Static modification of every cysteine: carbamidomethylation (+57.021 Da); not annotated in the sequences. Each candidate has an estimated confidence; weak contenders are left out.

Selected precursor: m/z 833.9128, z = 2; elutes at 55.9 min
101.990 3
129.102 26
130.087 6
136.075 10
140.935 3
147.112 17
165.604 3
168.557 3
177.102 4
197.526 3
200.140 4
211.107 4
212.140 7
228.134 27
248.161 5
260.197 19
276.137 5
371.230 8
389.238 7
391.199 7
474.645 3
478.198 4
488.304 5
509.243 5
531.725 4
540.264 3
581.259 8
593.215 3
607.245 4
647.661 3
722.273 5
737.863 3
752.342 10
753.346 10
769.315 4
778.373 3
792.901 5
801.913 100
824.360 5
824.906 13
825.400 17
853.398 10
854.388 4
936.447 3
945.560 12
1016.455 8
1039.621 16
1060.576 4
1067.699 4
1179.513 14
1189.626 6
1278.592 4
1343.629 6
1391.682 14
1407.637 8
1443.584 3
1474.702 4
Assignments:
y1 147.11
y2 260.20
y3 389.24
y4 488.30
y9 945.56
y10 1060.58
y11 1189.63
y13 1391.68
b2 276.14
b4 478.20
b5 607.25
b6 722.27
b11 1179.51
b12 1278.59
b13 1407.64
y1-H2O 129.10
y1-NH3 130.09
y3-H2O 371.23
b2-CH4SO 212.14
b10-CH4SO 1016.46
b10-H2O++ 531.73
b11-H2O++ 581.26
b13-CH4SO 1343.63
b14-NH3++ 752.34
p-CH4SO++ 801.91
p-H2O++ 824.91
p-NH3++ 825.40
Suggested sequence: KM(ox)SDEDIGTSVVELK (confident, 99%)
PTMs: oxidation on M2 | Formula: C69H119N17O28S | Monoisotopic mass: 1665.8131 Da | Explained intensity: 67% | Bond coverage: 8 of 14 | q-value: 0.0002 | Source protein: Large ribosomal subunit protein uL29c (AXG93_4485s1200, A0A176WH53) | Location: 68-82 | Neutral mass: 1665.811 Da | Order not shown by the fragments: K1-M2, S3-D4, I7-V11

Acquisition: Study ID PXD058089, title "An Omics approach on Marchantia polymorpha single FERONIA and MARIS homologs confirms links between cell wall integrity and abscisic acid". The sample originates from Marchantia polymorpha. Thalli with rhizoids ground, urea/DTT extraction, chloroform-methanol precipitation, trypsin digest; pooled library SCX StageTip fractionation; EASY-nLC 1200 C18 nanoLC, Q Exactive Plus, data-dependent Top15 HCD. The sample: run type: fraction series; material: thallus with rhizoids; pooled conditions: Tak-1, Tak-2, Mpfer-1, Mpmri-1; extract: strong cation exchange fractionation; fraction: SCX fraction 5. The digesting enzyme was trypsin. The instrument was Q Exactive Plus, and the fragmentation method was HCD.